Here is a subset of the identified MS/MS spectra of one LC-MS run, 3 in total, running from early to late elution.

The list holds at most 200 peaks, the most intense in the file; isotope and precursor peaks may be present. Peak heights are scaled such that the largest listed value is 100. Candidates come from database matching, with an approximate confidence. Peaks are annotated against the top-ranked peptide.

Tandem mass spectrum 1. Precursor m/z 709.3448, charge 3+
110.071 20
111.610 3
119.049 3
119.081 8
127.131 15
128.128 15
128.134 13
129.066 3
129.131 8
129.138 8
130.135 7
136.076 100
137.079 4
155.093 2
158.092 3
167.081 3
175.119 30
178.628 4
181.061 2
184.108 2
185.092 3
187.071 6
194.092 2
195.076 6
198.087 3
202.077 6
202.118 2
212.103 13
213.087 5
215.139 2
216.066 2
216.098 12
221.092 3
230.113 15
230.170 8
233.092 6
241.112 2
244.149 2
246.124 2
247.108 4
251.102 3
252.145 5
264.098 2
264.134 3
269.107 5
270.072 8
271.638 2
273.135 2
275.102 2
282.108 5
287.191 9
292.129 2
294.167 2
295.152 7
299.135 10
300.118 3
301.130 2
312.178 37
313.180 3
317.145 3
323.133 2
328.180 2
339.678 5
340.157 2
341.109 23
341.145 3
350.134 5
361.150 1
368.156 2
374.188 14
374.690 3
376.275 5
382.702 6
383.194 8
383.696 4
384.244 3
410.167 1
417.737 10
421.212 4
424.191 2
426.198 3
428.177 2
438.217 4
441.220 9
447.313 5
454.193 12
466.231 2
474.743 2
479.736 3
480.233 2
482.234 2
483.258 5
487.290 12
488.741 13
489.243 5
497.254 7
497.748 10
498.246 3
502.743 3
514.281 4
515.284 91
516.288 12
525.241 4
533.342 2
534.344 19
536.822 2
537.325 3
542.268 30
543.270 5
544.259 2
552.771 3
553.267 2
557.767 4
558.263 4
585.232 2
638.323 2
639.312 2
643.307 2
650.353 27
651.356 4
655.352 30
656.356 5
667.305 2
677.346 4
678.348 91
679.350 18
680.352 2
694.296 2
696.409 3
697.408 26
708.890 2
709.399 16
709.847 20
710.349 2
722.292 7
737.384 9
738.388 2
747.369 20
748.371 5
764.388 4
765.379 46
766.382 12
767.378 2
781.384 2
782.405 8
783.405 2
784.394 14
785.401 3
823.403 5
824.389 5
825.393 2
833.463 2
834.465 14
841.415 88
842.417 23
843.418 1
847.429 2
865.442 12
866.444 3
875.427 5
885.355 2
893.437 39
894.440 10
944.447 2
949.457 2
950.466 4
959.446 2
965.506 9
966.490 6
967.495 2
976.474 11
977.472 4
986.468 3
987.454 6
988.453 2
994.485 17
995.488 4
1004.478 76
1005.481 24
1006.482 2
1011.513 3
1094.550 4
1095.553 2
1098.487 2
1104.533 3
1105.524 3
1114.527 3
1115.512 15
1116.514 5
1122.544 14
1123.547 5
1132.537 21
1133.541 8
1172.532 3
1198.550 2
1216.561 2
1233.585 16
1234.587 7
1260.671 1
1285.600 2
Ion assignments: y(1)+ at 175.119, y(2)+ at 312.178, y(3)+ at 441.220, y(4)+ at 542.268, y(4)++ at 271.638, y(5)+ at 655.352, y(5)++ at 328.180, y(6)+ at 784.394, y(7)+ at 841.415, y(7)++ at 421.212, y(8)+ at 1004.478, y(8)++ at 502.743, y(9)+ at 1132.537, y(10)+ at 1233.585, b(1)+ at 287.191, b(2)+ at 384.244, b(5)+ at 765.379, b(6)+ at 893.437, b(7)+ at 994.485, b(8)+ at 1122.544, b(9)+ at 1285.600, y(1)-NH3+ at 158.092, y(2)-H2O+ at 294.167, y(2)-NH3+ at 295.152, y(3)-NH3+ at 424.191, y(4)-NH3+ at 525.241, y(5)-NH3+ at 638.323, y(7)-H2O+ at 823.403, y(7)-NH3+ at 824.389, y(8)-H2O+ at 986.468, y(8)-NH3+ at 987.454, y(9)-H2O+ at 1114.527, y(9)-NH3+ at 1115.512, y(9)-H2O++ at 557.767, y(9)-NH3++ at 558.263, y(10)-NH3+ at 1216.561, b(5)-H2O+ at 747.369, b(6)-H2O+ at 875.427, b(8)-H2O+ at 1104.533, b(8)-NH3+ at 1105.524, a(5)+ at 737.384, a(6)+ at 865.442, a(7)+ at 966.490, a(8)+ at 1094.550, internal GE at 187.071, internal QT-CO at 202.118, internal QT-H2O at 212.103, internal IT at 215.139, internal YG at 221.092, internal QT at 230.113, internal QY-CO at 264.134, internal QY at 292.129, internal YGE at 350.134, internal TEH at 368.156, imm. H at 110.071, imm. Y at 136.076, intact tag at 230.170, reporter at 127.131, reporter at 128.128, reporter at 128.134, reporter at 129.131, reporter at 129.138, reporter at 130.135, imm. Y M+1 at 137.079, y(2)+ M+1 at 313.180, y(4)+ M+1 at 543.270, y(5)+ M+1 at 656.356, a(5)+ M+1 at 738.388, b(5)-H2O+ M+1 at 748.371, b(5)+ M+1 at 766.382, y(6)+ M+1 at 785.401, y(7)-NH3+ M+1 at 825.393, y(7)+ M+1 at 842.417, y(7)+ M+2 at 843.418, a(6)+ M+1 at 866.444, b(6)+ M+1 at 894.440, a(7)+ M+1 at 967.495, y(8)-NH3+ M+1 at 988.453, b(7)+ M+1 at 995.488, y(8)+ M+1 at 1005.481, y(8)+ M+2 at 1006.482, a(8)+ M+1 at 1095.553, y(9)-NH3+ M+1 at 1116.514, b(8)+ M+1 at 1123.547, y(9)+ M+1 at 1133.541, y(10)+ M+1 at 1234.587
Candidate: (+229.16)-GPM(+15.99)YAQTQYGEITEHR
Probability correct: 99%

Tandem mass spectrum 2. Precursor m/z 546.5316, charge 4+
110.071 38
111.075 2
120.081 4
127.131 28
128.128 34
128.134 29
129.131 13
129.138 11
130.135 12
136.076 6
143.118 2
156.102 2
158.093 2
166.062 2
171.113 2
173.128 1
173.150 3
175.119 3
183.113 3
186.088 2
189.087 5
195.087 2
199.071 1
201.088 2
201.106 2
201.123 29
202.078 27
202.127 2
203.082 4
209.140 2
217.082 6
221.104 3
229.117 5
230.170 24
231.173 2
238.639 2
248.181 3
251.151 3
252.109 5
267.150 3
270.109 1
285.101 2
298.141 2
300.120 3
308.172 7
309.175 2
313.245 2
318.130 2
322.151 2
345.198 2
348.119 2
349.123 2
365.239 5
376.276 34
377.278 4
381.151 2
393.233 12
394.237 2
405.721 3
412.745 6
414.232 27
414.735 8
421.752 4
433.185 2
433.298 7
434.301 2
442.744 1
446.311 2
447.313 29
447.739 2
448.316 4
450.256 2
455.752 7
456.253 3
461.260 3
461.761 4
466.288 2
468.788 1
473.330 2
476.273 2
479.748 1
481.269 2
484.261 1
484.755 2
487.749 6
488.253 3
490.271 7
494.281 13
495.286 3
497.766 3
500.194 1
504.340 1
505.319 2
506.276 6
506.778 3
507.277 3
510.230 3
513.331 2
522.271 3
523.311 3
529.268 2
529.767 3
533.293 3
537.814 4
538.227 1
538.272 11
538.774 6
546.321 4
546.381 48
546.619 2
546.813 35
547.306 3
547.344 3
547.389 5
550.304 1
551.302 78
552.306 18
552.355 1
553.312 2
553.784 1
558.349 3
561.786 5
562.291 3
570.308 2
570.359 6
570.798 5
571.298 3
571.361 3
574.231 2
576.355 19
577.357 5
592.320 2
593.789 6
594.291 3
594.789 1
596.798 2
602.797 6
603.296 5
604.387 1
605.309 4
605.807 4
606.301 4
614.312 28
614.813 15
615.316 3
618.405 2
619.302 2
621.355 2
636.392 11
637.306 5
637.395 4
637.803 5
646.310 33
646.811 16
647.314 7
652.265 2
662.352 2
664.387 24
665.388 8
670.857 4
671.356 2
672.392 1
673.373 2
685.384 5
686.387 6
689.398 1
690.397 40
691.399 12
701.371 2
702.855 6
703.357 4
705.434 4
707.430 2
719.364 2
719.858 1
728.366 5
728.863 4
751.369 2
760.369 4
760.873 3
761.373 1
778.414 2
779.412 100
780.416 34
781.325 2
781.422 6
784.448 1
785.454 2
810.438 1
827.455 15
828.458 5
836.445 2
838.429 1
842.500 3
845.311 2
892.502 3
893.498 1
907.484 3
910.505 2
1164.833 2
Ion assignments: y(1)+ at 376.276, y(2)+ at 447.313, y(3)+ at 576.355, y(4)+ at 690.397, y(5)+ at 827.455, y(5)++ at 414.232, y(6)++ at 487.749, y(7)++ at 538.272, y(8)++ at 602.797, y(9)++ at 646.310, y(10)++ at 702.855, y(11)++ at 760.369, b(1)+ at 393.233, b(2)+ at 494.281, b(3)+ at 551.302, b(4)+ at 664.387, b(5)+ at 779.412, b(6)+ at 892.502, y(3)-H2O+ at 558.349, y(4)-H2O+ at 672.392, y(4)-NH3+ at 673.373, y(5)-NH3+ at 810.438, y(5)-NH3++ at 405.721, y(6)-CH4SO++ at 455.752, y(7)-CH4SO++ at 506.276, y(7)-H2O++ at 529.268, y(8)-CH4SO++ at 570.798, y(8)-H2O++ at 593.789, y(9)-CH4SO++ at 614.312, y(9)-H2O++ at 637.306, y(9)-NH3++ at 637.803, y(10)-CH4SO++ at 670.857, y(11)-CH4SO++ at 728.366, b(2)-H2O+ at 476.273, b(3)-H2O+ at 533.293, a(1)+ at 365.239, a(2)+ at 466.288, a(3)+ at 523.311, a(4)+ at 636.392, internal GI-CO at 143.118, internal GI at 171.113, internal IS-CO at 173.128, internal IS-H2O at 183.113, internal SE-CO at 189.087, internal SE-H2O at 199.071, internal EA at 201.088, internal IS at 201.123, internal SE at 217.082, internal ID at 229.117, internal HN at 252.109, internal M(+15.99)H at 285.101, internal SET-H2O at 300.120, internal SET at 318.130, internal HNE at 381.151, internal TM(+15.99)HN at 500.194, imm. H at 110.071, imm. Y at 136.076, intact tag at 230.170, reporter at 127.131, reporter at 128.128, reporter at 128.134, reporter at 129.131, reporter at 129.138, reporter at 130.135, imm. H M+1 at 111.075, internal IS M+1 at 202.127, intact tag M+1 at 231.173, y(1)+ M+1 at 377.278, b(1)+ M+1 at 394.237, y(5)++ M+1 at 414.735, y(2)+ M+1 at 448.316, y(6)-CH4SO++ M+1 at 456.253, y(6)++ M+1 at 488.253, b(2)+ M+1 at 495.286, y(7)-CH4SO++ M+1 at 506.778, y(7)-CH4SO++ M+2 at 507.277, y(7)++ M+1 at 538.774, b(3)+ M+1 at 552.306, b(3)+ M+2 at 553.312, y(8)-CH4SO++ M+1 at 571.298, y(3)+ M+1 at 577.357, y(8)-H2O++ M+1 at 594.291, y(8)-H2O++ M+2 at 594.789, y(8)++ M+1 at 603.296, y(9)-CH4SO++ M+1 at 614.813, y(9)-CH4SO++ M+2 at 615.316, a(4)+ M+1 at 637.395, y(9)++ M+1 at 646.811, y(9)++ M+2 at 647.314, b(4)+ M+1 at 665.388, y(10)-CH4SO++ M+1 at 671.356, y(4)+ M+1 at 691.399, y(10)++ M+1 at 703.357, y(11)-CH4SO++ M+1 at 728.863, y(11)++ M+1 at 760.873, y(11)++ M+2 at 761.373, b(5)+ M+1 at 780.416, b(5)+ M+2 at 781.422, y(5)+ M+1 at 828.458, b(6)+ M+1 at 893.498
Candidate: (+229.16)-YTGIDISETM(+15.99)HNEAK(+229.16)
Probability correct: 99%

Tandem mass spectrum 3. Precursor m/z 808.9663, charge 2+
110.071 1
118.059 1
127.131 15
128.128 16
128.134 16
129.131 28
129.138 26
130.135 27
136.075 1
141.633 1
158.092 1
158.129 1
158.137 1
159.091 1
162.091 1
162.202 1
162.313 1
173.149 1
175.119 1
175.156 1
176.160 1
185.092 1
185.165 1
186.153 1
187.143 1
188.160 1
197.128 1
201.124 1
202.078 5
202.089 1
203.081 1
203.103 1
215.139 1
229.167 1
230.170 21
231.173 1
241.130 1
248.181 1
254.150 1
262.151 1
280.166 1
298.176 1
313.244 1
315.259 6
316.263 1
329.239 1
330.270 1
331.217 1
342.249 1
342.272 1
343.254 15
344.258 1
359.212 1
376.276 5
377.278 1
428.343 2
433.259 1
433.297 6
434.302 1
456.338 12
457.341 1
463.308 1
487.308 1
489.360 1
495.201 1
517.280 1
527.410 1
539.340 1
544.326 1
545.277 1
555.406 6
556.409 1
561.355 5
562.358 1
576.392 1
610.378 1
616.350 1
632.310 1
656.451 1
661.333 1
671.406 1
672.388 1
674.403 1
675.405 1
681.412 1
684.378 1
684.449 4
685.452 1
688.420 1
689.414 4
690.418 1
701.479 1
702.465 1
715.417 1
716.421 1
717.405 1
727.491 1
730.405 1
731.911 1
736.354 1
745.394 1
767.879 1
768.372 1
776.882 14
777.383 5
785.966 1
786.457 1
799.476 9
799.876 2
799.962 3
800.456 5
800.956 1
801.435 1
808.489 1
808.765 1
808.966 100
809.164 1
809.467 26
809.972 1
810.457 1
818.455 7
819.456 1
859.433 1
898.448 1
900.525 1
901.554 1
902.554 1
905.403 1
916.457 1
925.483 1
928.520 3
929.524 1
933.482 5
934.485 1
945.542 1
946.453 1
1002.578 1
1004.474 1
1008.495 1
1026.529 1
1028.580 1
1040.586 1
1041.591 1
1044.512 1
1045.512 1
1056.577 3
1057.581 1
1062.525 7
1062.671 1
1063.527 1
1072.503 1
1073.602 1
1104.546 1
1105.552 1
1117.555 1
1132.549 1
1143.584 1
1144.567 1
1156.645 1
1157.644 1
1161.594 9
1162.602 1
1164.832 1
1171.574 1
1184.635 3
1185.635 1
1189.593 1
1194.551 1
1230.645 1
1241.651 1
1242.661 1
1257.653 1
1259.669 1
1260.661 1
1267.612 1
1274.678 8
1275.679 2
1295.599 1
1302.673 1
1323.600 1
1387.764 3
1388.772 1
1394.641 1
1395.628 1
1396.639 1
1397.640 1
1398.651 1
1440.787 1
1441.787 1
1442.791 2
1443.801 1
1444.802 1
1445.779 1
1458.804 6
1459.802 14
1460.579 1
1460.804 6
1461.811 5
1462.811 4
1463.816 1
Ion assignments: y(1)+ at 376.276, y(2)+ at 433.297, y(3)+ at 561.355, y(4)+ at 689.414, y(5)+ at 818.455, y(6)+ at 933.482, y(7)+ at 1062.525, y(8)+ at 1161.594, y(9)+ at 1274.678, b(1)+ at 343.254, b(2)+ at 456.338, b(3)+ at 555.406, b(4)+ at 684.449, b(5)+ at 799.476, b(6)+ at 928.520, b(7)+ at 1056.577, b(8)+ at 1184.635, b(9)+ at 1241.651, y(3)-NH3+ at 544.326, y(4)-H2O+ at 671.406, y(4)-NH3+ at 672.388, y(5)-NH3+ at 801.435, y(6)-NH3+ at 916.457, y(7)-H2O+ at 1044.512, y(8)-H2O+ at 1143.584, y(8)-NH3+ at 1144.567, y(9)-NH3+ at 1257.653, a(1)+ at 315.259, a(2)+ at 428.343, a(3)+ at 527.410, a(4)+ at 656.451, a(6)+ at 900.525, a(7)+ at 1028.580, a(8)+ at 1156.645, prec-H2O++ at 799.962, prec-NH3++ at 800.456, prec++ at 808.966, intact tag at 230.170, reporter at 127.131, reporter at 128.128, reporter at 128.134, reporter at 129.131, reporter at 129.138, reporter at 130.135, intact tag M+1 at 231.173, a(1)+ M+1 at 316.263, b(1)+ M+1 at 344.258, y(1)+ M+1 at 377.278, y(2)+ M+1 at 434.302, b(2)+ M+1 at 457.341, b(3)+ M+1 at 556.409, y(3)+ M+1 at 562.358, b(4)+ M+1 at 685.452, y(4)+ M+1 at 690.418, prec-NH3++ M+1 at 800.956, prec++ M+1 at 809.467, prec++ M+2 at 809.972, y(5)+ M+1 at 819.456, b(6)+ M+1 at 929.524, y(6)+ M+1 at 934.485, y(7)-H2O+ M+1 at 1045.512, b(7)+ M+1 at 1057.581, y(7)+ M+1 at 1063.527, a(8)+ M+1 at 1157.644, y(8)+ M+1 at 1162.602, b(8)+ M+1 at 1185.635, b(9)+ M+1 at 1242.661, y(9)+ M+1 at 1275.679
Candidate: (+229.16)-LIVEDEQQGK(+229.16)
Probability correct: 99%

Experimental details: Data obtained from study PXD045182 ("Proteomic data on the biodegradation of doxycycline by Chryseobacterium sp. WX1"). Organism of origin: Chryseobacterium sp. P567. Recorded for this sample: strain: WX1; material: cells; time: 24 h; medium: doxycycline degradation medium. Digest: trypsin. Instrument: Orbitrap Exploris 480, HCD.